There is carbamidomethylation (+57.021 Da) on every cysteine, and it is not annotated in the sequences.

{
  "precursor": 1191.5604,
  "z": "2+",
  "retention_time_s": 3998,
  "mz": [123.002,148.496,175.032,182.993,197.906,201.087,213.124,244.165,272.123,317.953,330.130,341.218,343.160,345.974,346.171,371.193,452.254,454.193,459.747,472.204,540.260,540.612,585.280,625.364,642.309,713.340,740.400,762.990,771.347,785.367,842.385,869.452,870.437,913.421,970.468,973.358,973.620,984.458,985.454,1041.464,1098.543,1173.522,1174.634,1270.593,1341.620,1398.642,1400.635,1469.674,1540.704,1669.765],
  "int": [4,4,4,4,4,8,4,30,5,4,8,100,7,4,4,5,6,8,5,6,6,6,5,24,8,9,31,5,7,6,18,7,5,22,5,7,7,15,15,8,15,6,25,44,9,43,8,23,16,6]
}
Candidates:
1. AAAEELQEAAGAGDGATEN[Deamidated]GVQPPK - 98%
Elemental formula: C98H156N28O41 | Calculated monoisotopic mass: 2381.0983 Da | Explained intensity: 79% | Bond coverage: 16 of 24
Marked peaks: 201.09 (AE internal); 244.17 (y2); 272.12 (AAE internal); 330.13 (AEE internal); 341.22 (y3); 343.16 (b4); 371.19 (ELQ internal); 452.25 (y4-NH3); 454.19 (b5-H2O); 472.20 (b5); 585.28 (b6); 625.36 (y6); 713.34 (b7); 740.40 (y7); 842.39 (b8); 869.45 (y8); 913.42 (b9); 970.47 (y9); 984.46 (b10); 985.45 (b10 iso1); 1041.46 (b11); 1098.54 (y11); 1270.59 (y13); 1341.62 (y14); 1398.64 (y15); 1469.67 (y16); 1540.70 (y17); 1669.77 (y18)

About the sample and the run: The sample analysed here came from Homo sapiens. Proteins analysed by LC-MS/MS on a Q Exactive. Conditions of this sample: method: Q Exactive, LC-MS/MS. For digestion, trypsin was used. Fragmented by HCD.